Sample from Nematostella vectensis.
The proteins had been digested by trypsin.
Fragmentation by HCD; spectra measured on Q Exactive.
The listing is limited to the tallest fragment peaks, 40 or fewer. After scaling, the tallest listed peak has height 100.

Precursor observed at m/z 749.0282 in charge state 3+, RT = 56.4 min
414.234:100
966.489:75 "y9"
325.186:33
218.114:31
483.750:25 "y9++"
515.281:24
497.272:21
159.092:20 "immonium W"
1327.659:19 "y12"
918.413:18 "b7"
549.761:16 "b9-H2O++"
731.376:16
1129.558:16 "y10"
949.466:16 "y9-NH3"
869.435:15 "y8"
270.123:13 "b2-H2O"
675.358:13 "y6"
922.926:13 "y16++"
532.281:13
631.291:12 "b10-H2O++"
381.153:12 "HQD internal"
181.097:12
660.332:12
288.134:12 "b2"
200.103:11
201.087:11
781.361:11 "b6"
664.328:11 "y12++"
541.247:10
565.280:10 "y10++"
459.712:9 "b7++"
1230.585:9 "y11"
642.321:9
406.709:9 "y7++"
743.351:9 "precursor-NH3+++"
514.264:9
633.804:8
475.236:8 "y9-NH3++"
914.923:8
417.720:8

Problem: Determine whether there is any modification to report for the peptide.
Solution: No.

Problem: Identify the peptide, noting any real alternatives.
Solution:
1) WTIHQDHPTYPGHARPFAN	99%

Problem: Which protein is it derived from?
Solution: Amidohydrolase 3 domain-containing protein (NEMVEDRAFT_v1g202708, A7RVE1), residues 448 to 466; it is shared, with other genes numbering 3.